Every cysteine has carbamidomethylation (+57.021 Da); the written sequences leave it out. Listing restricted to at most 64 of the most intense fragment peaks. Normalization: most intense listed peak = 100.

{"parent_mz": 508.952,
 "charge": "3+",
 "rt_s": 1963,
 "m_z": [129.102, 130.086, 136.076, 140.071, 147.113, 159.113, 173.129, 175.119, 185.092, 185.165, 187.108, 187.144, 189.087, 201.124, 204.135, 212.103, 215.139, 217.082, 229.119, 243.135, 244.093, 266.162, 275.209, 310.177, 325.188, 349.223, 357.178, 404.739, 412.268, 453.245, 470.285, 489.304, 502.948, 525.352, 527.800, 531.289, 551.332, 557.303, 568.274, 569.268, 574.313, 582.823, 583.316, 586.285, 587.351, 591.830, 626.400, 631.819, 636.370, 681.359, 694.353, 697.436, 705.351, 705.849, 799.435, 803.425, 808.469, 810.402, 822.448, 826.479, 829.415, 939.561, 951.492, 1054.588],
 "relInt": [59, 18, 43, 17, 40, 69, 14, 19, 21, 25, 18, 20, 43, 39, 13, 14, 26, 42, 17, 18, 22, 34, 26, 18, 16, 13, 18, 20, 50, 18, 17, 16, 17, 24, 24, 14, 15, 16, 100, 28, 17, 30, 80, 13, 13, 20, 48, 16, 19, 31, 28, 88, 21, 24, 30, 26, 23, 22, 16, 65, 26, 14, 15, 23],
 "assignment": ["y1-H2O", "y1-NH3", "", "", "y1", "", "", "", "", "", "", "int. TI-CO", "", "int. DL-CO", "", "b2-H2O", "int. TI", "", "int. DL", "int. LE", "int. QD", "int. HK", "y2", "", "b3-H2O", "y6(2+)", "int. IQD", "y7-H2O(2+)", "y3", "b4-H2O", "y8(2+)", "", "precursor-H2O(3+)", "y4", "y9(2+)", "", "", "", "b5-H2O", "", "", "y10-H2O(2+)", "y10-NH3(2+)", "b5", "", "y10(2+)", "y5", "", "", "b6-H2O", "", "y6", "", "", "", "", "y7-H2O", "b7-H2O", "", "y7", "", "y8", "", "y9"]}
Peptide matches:
1. QTIQDLEATIHKK	99%
Modified residues: none
Calculated monoisotopic mass: 1523.8308 Da

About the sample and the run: Peptides were produced with trypsin as the protease. Acquisition was done on Orbitrap Fusion Lumos.